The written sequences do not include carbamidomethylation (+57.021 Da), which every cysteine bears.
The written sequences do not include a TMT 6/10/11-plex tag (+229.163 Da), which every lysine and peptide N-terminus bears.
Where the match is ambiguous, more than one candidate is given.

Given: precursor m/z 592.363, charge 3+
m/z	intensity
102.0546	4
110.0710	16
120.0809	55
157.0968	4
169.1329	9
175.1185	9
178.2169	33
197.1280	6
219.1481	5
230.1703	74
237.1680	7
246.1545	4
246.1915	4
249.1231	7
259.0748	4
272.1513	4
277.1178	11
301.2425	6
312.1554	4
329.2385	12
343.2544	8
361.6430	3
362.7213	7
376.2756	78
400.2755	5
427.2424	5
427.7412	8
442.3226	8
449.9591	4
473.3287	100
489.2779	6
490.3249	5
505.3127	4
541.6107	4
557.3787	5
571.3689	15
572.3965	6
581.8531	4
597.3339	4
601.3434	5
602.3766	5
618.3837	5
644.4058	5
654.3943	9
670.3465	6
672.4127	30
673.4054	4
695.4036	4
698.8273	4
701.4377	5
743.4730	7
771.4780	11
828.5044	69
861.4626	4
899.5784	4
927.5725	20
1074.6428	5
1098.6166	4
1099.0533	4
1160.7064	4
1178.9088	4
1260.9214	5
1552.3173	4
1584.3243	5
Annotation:
  102.0546 imm(E)
  120.0809 imm(F)
  157.0968 VG internal
  169.1329 VP-CO internal
  197.1280 VP internal
  230.1703 intact tag
  237.1680 y2²⁺
  249.1231 FE-CO internal
  277.1178 FE internal
  301.2425 a1
  329.2385 b1
  376.2756 y1
  442.3226 b2
  473.3287 y2
  571.3689 b3
  572.3965 y3
  672.4127 b4
  701.4377 y4
  771.4780 b5
  828.5044 b6
  899.5784 a7
  927.5725 b7
  1074.6428 b8
First choice: VLETVGVFEVPK
Reliability: 99%
Lower-ranked matches: none found
Mods: only the fixed ones | Chemical formula: C78[13C]8H141N15[15N]2O22 | Calculated monoisotopic mass: 1774.0646 Da | Bond coverage: 11 of 11

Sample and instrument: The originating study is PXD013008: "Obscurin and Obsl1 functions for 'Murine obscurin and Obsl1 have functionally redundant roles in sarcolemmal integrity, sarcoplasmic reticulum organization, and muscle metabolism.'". The sample analysed here came from Mus musculus. Sample conditions: run type: fraction series; material: tibialis anterior muscle. Protease used: trypsin. Acquisition details: instrument LTQ Orbitrap Elite, fragmentation HCD.